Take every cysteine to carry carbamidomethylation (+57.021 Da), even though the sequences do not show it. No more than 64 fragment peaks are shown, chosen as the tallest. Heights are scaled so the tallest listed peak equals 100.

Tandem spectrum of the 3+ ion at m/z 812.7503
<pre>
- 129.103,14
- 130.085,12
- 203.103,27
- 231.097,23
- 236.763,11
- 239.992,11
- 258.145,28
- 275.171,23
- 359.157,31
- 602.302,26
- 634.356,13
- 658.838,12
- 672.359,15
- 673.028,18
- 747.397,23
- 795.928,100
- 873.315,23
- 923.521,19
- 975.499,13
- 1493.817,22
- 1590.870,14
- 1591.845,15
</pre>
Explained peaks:
y2+	275.171
y8+	923.521
y11++	634.356
y13+	1493.817
y13++	747.397
y14+	1590.870
y14++	795.928
b2+	231.097
b3+	359.157
y1-H2O+	129.103
y1-NH3+	130.085
y2-NH3+	258.145
a2+	203.103
Sequence: TEQWSTLPPETKDHAVDLIQK (very likely, 90%)
Elemental formula: C108H170N28O36
Mass error: -1.7 ppm
Share of listed intensity explained: 71%
Bond coverage: 7 of 20
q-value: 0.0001
Measured neutral mass: 2435.229 Da
Stretches of unproven order: T1-E2, W4-L7, P9-E10, T11-D13, H14-I19, Q20-K21

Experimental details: The sample material stems from Homo sapiens. Sample details: material: urine; method: Orbitrap Exploris 480, FAIMS 3 compensation voltages, 180 min gradient. Digestion enzyme: trypsin. Note that fragmentation was by HCD.